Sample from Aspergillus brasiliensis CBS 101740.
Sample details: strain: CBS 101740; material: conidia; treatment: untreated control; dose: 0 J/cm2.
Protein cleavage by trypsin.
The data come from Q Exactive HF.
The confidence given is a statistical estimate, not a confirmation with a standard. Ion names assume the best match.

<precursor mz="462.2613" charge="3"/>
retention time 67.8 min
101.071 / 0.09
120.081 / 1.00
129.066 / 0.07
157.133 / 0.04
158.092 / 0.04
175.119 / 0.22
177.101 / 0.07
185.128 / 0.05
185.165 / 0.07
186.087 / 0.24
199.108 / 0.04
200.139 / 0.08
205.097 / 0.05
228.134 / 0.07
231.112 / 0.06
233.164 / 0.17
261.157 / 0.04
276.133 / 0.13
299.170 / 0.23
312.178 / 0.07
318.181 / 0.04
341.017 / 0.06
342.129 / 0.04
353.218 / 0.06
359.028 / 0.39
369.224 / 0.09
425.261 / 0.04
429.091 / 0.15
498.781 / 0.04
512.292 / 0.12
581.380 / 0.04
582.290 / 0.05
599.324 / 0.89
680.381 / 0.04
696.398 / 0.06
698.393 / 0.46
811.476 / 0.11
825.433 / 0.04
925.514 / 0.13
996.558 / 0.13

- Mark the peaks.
  120.08 immonium F | 599.32 y5 | 698.39 y6 | 186.09 internal AN | 299.17 internal IAN | 175.12 y1 | 233.16 internal FI-CO | 925.51 y8 | 276.13 b3 | 996.56 y9 | 512.29 y4 | 811.48 y7 | 101.07 a2 | 200.14 internal NL-CO | 228.13 internal NL | 177.10 internal GF-CO | 129.07 b2 | 312.18 y2 | 205.10 internal GF | 185.13 internal IA | 157.13 internal IA-CO | 318.18 internal GFI | 425.26 y3 | 680.38 y6-H2O | 261.16 internal FI | 498.78 y9 2+ | 158.09 y1-NH3

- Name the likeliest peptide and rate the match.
  AGFIANLVSSLHR [99%]